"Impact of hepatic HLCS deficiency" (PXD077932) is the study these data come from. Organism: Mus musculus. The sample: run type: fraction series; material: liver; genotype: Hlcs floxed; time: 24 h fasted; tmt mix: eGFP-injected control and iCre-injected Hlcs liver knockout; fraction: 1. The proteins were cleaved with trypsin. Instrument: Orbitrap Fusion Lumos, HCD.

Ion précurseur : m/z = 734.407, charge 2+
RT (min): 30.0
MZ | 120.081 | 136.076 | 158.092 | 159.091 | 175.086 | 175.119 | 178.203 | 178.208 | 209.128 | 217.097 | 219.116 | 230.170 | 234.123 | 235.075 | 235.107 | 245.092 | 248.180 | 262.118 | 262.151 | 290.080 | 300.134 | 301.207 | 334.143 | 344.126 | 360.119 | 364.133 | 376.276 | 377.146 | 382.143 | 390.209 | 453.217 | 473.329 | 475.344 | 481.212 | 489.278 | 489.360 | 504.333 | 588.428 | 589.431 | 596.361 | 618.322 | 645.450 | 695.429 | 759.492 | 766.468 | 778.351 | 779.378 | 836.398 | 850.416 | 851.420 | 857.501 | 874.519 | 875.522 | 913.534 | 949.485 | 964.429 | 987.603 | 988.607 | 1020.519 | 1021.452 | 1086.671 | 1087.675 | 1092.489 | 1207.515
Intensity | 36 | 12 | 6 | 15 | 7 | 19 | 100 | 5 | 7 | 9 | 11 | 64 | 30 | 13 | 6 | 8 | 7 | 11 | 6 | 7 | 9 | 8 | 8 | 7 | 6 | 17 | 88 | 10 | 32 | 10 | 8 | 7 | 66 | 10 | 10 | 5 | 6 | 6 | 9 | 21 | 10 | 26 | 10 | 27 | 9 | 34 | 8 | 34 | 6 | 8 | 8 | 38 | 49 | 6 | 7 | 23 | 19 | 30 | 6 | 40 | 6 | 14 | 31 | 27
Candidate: FSM(+15.99)VIDNGIVK(+229.16)
Assignment confidence: confident
Alternatives: none in contention
Mods: oxidation on M3 and a TMT 6/10/11-plex tag on K11
Calculated mass: 1466.8006 Da
Explained intensity: 39%
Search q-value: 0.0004
Protein: Peroxiredoxin-5, mitochondrial (Prdx5, P99029)
Organism: Mus musculus
Observed mass: 1466.799 Da
Assignments:
376.276	y1
475.344	y2
588.428	y3
645.450	y4
759.492	y5
874.519	y6
987.603	y7
1086.671	y8
235.107	b2
382.143	b3
481.212	b4
217.097	b2-H2O
364.133	b3-H2O
453.217	a4
334.143	int SM(+15.99)V
120.081	imm(F)
230.170	intact tag